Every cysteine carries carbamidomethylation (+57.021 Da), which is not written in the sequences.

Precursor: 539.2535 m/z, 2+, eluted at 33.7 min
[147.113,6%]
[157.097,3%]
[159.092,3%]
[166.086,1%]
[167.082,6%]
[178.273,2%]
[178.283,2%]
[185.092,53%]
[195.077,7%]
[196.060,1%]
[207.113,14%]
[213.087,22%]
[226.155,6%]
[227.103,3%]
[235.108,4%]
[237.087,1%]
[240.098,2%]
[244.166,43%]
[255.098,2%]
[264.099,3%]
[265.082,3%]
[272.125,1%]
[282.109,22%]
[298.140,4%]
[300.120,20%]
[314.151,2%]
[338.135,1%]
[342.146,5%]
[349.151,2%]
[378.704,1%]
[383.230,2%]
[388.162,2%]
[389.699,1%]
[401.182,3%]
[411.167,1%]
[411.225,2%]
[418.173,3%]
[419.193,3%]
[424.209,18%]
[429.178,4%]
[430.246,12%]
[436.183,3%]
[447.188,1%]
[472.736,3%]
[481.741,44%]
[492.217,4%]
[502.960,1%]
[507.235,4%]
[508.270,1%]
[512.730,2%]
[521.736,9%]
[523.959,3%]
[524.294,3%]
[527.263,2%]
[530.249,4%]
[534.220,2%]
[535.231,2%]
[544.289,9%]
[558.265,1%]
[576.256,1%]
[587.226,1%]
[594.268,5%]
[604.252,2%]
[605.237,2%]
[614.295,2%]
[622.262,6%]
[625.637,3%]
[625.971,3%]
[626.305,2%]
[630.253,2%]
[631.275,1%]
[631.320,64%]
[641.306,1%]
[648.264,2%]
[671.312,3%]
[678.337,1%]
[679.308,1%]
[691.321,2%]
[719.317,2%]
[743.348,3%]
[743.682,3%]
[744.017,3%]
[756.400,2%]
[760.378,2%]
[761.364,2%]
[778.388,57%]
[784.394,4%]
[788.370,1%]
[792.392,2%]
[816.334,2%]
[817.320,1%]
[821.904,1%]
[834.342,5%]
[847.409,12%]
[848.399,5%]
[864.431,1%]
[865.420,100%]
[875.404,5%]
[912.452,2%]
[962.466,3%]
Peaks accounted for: 147.11 -> y(1), 244.17 -> y(2), 430.25 -> y(3), 544.29 -> y(4), 631.32 -> y(5), 778.39 -> y(6), 389.70 -> y(6)²⁺, 865.42 -> y(7), 962.47 -> y(8), 481.74 -> y(8)²⁺, 213.09 -> b(2), 300.12 -> b(3), 447.19 -> b(4), 534.22 -> b(5), 648.26 -> b(6), 834.34 -> b(7), 226.16 -> y(2)-H2O, 527.26 -> y(4)-NH3, 614.30 -> y(5)-NH3, 760.38 -> y(6)-H2O, 761.36 -> y(6)-NH3, 847.41 -> y(7)-H2O, 848.40 -> y(7)-NH3, 424.21 -> y(7)-H2O²⁺, 472.74 -> y(8)-H2O²⁺, 195.08 -> b(2)-H2O, 282.11 -> b(3)-H2O, 429.18 -> b(4)-H2O, 630.25 -> b(6)-H2O, 816.33 -> b(7)-H2O, 817.32 -> b(7)-NH3, 185.09 -> a(2), 272.13 -> a(3), 419.19 -> a(4), 530.25 -> p-H2O²⁺, 207.11 -> int. SF-CO, 235.11 -> int. SF, 349.15 -> int. FSN, 388.16 -> int. SNW, 436.18 -> int. SFSN, 535.23 -> int. FSNW, 719.32 -> int. PSFSNW, 159.09 -> immonium W
Likeliest peptide: DPSFSNWPK - high
Mods: none
Elemental formula: C50H68N12O15
Monoisotopic mass: 1076.4927 Da
Error: -0.2 ppm
Explained intensity: 80%
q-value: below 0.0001
Taxon: Homo sapiens
Order not fixed by the main ion series: none

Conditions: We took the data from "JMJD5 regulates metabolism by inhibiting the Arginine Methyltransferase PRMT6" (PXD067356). The study covers Homo sapiens and Mus musculus. The study asks how the dioxygenase JMJD5 acts on its targets and identifies arginine hydroxylation of ISY1, which then inhibits PRMT6. These runs analyse ISY1 in the presence of wild-type or catalytically dead JMJD5, in triplicate, presumably to detect the JMJD5-dependent hydroxylation. Sample conditions: genotype: JMJD5 catalytically dead mutant. The digesting enzyme was trypsin. Setup: Orbitrap Fusion Lumos, HCD.